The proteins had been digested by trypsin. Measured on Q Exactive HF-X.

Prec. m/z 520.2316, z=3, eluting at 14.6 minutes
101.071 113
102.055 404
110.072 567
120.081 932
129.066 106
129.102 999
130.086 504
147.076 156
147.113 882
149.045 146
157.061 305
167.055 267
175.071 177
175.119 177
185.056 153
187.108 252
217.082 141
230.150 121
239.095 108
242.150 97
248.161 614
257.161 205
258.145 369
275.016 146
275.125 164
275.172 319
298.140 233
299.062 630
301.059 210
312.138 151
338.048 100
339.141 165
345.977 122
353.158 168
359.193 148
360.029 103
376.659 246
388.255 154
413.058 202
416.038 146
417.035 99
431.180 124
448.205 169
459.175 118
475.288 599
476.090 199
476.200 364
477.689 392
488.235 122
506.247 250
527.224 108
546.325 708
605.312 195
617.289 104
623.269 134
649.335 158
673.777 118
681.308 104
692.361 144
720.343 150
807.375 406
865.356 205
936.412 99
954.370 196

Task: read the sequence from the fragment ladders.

For precursor m/z 520.2316 and charge 3+: neutral mass 1557.673 Da.

y ladder from the C-terminus, baseline water + proton = 19.018:
y1 147.113: +128.095 = K
y2 248.161: +101.048 = T
y4 506.247: +258.086 = perhaps E + E
y5 605.312: +99.065 = V
y6 720.343: +115.031 = D
y7 807.375: +87.032 = S
y8 936.412: +129.037 = E
Delta (MH+ - last y): 622.27 = a gap that this step does not resolve

The b-ion series, read from the N-terminus, with a start of 1.007 (one proton):
b 339.141: +338.134 = a gap that this step does not resolve
b 476.200: +137.059 = H
b 623.269: +147.069 = F
b 954.370: +331.101 = a gap that this step does not resolve

That gives {338.134}HFESDV{258.086}TK; these steps do not settle the rest.

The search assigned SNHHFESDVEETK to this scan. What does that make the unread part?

The gap of 338.134 is SNH, calculated 338.134.
The gap of 258.086 is EE, calculated 258.085.
Calculated mass 1557.670 Da; observed 1557.673 Da.

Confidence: confident, 99%
Explained peaks:
102.055 → immonium E
110.072 → immonium H
120.081 → immonium F
129.102 → y1-H2O+
130.086 → y1-NH3+
147.113 → y1+
185.056 → b2-NH3+
217.082 → int ES
230.150 → y2-H2O+
248.161 → y2+
275.125 → int HH
312.138 → b5++
339.141 → b3+
359.193 → y3-H2O+
376.659 → b6++
431.180 → int ESDV
448.205 → a4+
459.175 → b4-NH3+
476.200 → b4+
477.689 → b8++
488.235 → y4-H2O+
506.247 → y4+
527.224 → b9++
605.312 → y5+
623.269 → b5+
720.343 → y6+
807.375 → y7+
936.412 → y8+
954.370 → b8+